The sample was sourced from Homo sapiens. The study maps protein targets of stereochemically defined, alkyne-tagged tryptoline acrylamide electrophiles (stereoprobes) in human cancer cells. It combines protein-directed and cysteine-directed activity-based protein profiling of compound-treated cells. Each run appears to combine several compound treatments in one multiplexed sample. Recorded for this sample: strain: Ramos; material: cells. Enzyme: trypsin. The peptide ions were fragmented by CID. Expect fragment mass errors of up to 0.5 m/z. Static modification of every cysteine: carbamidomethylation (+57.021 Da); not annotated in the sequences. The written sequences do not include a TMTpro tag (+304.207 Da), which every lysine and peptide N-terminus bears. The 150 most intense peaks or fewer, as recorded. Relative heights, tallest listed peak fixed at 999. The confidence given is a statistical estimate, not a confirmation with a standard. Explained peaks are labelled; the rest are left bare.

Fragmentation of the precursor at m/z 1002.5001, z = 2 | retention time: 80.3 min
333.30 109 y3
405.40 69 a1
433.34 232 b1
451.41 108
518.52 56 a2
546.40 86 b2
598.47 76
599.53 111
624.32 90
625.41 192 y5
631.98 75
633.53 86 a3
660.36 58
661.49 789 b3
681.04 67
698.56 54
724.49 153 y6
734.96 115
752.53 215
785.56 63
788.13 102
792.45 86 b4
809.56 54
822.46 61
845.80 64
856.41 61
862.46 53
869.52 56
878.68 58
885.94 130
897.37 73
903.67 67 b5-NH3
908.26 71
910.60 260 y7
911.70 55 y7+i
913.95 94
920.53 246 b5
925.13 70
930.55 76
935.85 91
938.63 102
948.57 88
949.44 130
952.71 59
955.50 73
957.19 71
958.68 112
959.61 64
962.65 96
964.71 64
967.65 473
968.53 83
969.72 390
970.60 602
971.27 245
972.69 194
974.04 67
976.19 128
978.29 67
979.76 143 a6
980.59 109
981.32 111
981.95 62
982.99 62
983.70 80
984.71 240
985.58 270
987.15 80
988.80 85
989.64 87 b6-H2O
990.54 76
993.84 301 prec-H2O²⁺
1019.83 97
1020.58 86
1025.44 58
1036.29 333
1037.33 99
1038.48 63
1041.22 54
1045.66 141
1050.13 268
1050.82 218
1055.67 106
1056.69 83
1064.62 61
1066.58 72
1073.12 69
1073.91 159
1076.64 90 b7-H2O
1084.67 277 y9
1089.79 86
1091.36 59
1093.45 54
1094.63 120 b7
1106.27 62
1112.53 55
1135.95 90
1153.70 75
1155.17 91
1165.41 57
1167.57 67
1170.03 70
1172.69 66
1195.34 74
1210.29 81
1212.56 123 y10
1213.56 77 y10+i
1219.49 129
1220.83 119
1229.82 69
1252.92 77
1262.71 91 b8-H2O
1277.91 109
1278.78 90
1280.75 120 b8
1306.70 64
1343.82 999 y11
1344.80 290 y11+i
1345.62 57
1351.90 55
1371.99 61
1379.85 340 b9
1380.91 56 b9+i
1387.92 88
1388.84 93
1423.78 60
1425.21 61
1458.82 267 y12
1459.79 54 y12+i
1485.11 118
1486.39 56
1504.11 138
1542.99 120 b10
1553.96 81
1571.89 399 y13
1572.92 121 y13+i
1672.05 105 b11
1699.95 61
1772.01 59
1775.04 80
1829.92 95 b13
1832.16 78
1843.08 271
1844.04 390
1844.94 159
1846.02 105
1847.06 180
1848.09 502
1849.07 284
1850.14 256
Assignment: QLDMQSSWVYETGR (0.99)
PTMs: only the fixed ones
Calculated monoisotopic mass: 2002.9743 Da
Precursor mass error: +5.7 ppm
Matched intensity: 34%
Bonds covered: 11 of 13
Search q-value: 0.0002
From protein: Zinc finger CCCH domain-containing protein 14 (ZC3H14, Q6PJT7)
Protein's organism: Homo sapiens
Observed mass: 2002.986 Da